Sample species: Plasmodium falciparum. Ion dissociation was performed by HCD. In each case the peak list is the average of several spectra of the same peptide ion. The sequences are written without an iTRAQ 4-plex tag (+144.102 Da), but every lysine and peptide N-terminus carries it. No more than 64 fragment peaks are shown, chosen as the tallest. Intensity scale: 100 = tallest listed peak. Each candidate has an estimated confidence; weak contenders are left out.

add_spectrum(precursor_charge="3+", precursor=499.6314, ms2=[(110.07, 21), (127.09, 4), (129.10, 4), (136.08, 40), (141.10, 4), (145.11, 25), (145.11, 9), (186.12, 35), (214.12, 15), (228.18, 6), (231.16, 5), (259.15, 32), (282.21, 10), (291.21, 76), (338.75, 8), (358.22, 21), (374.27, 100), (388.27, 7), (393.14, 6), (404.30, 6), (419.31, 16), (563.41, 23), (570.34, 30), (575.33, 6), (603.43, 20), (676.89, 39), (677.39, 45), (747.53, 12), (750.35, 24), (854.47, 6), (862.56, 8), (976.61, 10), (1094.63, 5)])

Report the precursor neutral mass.
It is 1495.872 Da, since (m/z − 1.00728) × 3 gives that value.

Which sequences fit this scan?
{"NVYNDALKK": 0.99}

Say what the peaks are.
- y(4)++, 374.27
- y(1), 291.21
- Y immonium, 136.08
- b(1), 259.15
- y(7)++, 570.34
- whole tag, 145.11
- b(5), 750.35
- y(2), 563.41
- b(2), 358.22
- y(4), 747.53
- y(6), 976.61
- y(2)++, 282.21
- y(5), 862.56
- y(3)++, 338.75
- YND internal, 393.14
- a(1), 231.16

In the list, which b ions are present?
b1, b2 and b5.